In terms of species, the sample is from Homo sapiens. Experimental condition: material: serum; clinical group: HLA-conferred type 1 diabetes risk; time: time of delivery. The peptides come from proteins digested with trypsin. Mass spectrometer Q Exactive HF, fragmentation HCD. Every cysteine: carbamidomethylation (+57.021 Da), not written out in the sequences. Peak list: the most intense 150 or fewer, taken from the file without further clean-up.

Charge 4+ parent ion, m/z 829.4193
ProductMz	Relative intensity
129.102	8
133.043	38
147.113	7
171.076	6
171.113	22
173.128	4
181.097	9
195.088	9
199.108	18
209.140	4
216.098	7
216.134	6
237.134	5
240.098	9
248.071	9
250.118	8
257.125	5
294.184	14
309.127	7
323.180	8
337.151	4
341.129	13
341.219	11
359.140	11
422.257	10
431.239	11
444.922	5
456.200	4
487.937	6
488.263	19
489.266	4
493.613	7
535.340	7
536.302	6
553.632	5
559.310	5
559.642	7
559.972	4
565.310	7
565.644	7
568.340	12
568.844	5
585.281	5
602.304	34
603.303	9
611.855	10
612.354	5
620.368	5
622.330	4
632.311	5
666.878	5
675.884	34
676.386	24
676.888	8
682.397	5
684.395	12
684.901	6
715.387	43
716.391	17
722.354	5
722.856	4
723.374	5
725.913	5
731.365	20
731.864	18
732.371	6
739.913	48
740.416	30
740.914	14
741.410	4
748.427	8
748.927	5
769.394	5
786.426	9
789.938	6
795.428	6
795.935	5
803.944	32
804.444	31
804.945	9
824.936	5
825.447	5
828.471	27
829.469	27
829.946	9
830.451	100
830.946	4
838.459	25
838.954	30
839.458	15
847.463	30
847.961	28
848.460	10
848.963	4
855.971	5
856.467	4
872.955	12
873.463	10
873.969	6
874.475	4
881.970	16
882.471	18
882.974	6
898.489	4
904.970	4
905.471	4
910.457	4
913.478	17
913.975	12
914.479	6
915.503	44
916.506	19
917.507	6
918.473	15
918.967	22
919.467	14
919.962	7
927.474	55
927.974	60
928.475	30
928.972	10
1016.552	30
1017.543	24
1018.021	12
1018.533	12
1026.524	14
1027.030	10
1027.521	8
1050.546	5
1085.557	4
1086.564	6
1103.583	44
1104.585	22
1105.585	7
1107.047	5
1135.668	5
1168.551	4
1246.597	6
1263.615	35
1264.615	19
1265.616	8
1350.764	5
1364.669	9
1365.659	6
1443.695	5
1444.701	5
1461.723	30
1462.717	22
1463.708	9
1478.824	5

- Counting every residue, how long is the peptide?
  A total of 29 residues.

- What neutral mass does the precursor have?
  It comes to 3313.648 Da, via (m/z − 1.00728) × 4.

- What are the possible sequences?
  {"KGHVLFRPTVSQQQSCPTCSTSLLNGHFK": "99%"}

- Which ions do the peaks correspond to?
  129.102 = y1-H2O+ | 133.043 = imm. C(cam) | 147.113 = y1+ | 171.113 = int PT-CO | 181.097 = int PT-H2O | 195.088 = int GH | 199.108 = int PT | 209.140 = int HV-CO | 216.098 = int SQ | 237.134 = int HV | 248.071 = int SC | 257.125 = int QQ | 294.184 = y2+ | 323.180 = b3+ | 341.129 = int CPT-H2O | 341.219 = int LLN | 359.140 = int CPT | 431.239 = y3+ | 456.200 = int NGHF | 488.263 = y4+ | 489.266 = y4+ M+1 | 493.613 = b13+++ | 535.340 = b5+ | 536.302 = b14+++ | 565.310 = b15+++ | 565.644 = b15+++ M+1 | 568.340 = b10++ | 568.844 = b10++ M+1 | 585.281 = y5-NH3+ | 602.304 = y5+ | 603.303 = y5+ M+1 | 611.855 = b11++ | 612.354 = b11++ M+1 | 632.311 = y11++ | 666.878 = b12-H2O++ | 675.884 = b12++ | 676.386 = b12++ M+1 | 676.888 = b12++ M+2 | 682.397 = b6+ | 715.387 = y6+ | 716.391 = y6+ M+1 | 722.354 = y13-H2O++ | 722.856 = y13-H2O++ M+1 | 731.365 = y13++ | 731.864 = y13++ M+1 | 732.371 = y13++ M+2 | 739.913 = b13++ | 740.416 = b13++ M+1 | 740.914 = b13++ M+2 | 741.410 = b13++ M+3 | 795.428 = b14-NH3++ | 795.935 = b14-NH3++ M+1 | 803.944 = b14++ | 804.444 = b14++ M+1 | 804.945 = b14++ M+2 | 838.459 = b15-H2O++ | 838.954 = b15-NH3++ | 839.458 = b15-NH3++ M+1 | 847.463 = b15++ | 847.961 = b15++ M+1 | 848.460 = b15++ M+2 | 848.963 = b15++ M+3 | 898.489 = y8-NH3+ | 915.503 = y8+ | 916.506 = y8+ M+1 | 917.507 = y8+ M+2 | 918.473 = b16-H2O++ | 918.967 = b16-NH3++ | 919.467 = b16-NH3++ M+1 | 919.962 = b16-NH3++ M+2 | 927.474 = b16++ | 927.974 = b16++ M+1 | 928.475 = b16++ M+2 | 928.972 = b16++ M+3 | 1016.552 = y9+ | 1018.021 = b18-NH3++ | 1026.524 = b18++ | 1027.030 = b18++ M+1 | 1086.564 = y10-NH3+ | 1103.583 = y10+ | 1104.585 = y10+ M+1 | 1105.585 = y10+ M+2 | 1135.668 = b10+ | 1246.597 = y11-NH3+ | 1263.615 = y11+ | 1264.615 = y11+ M+1 | 1265.616 = y11+ M+2 | 1350.764 = b12+ | 1364.669 = y12+ | 1443.695 = y13-H2O+ | 1444.701 = y13-H2O+ M+1 | 1461.723 = y13+ | 1462.717 = y13+ M+1 | 1463.708 = y13+ M+2 | 1478.824 = b13+

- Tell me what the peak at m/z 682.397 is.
  The ion observed at m/z 682.397 is b6+. It represents the first 6 residues (KGHVLF), charge 1+.

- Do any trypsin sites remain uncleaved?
  The chain stayed uncut after K1, which makes 1.

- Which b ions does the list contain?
  b3, b5, b6, b10, b11, b12, b13, b14, b15, b16 and b18.